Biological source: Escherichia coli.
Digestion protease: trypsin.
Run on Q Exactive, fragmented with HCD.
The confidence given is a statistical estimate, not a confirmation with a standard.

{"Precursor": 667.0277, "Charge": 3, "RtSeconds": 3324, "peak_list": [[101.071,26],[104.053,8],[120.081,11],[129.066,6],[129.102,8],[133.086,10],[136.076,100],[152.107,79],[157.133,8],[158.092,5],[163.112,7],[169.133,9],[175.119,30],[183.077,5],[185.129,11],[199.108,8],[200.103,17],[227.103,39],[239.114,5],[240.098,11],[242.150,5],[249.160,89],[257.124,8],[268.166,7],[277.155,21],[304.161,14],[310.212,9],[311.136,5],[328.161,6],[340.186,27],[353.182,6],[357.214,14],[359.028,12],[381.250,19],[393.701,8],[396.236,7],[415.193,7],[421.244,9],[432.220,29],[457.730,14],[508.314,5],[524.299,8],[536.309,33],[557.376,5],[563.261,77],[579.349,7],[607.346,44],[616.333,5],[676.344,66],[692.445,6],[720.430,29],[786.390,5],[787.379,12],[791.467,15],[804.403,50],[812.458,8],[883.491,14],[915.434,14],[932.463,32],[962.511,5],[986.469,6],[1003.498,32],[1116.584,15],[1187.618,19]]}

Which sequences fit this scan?
YLPELK(cr)ALAQQLMQER, confident, 99%

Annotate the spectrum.
mz,ion
175.119,y1 +R
304.161,y2 +E
432.220,y3 +Q
563.261,y4 +M
676.344,y5 +L
804.403,y6 +Q
932.463,y7 +Q
1003.498,y8 +A
1116.584,y9 +L
1187.618,y10 +A
277.155,b2 +YL
616.333,b5 +PEL
812.458,b6 +K(cr)
883.491,b7 +A
158.092,y1-NH3
415.193,y3-NH3
786.390,y6-H2O
787.379,y6-NH3
393.701,y6-H2O++
915.434,y7-NH3
457.730,y7-H2O++
986.469,y8-NH3
249.160,a2
157.133,internal AL-CO
185.129,internal AL
199.108,internal PE-CO
200.103,internal AQ
227.103,internal PE
242.150,internal QL
257.124,internal QQ
268.166,internal K(cr)A
310.212,internal LK(cr)
328.161,internal AQQ
340.186,internal LPE
381.250,internal LK(cr)A
536.309,internal PELK(cr)
607.346,internal PELK(cr)A
720.430,internal PELK(cr)AL
101.071,imm Q
104.053,imm M
136.076,imm Y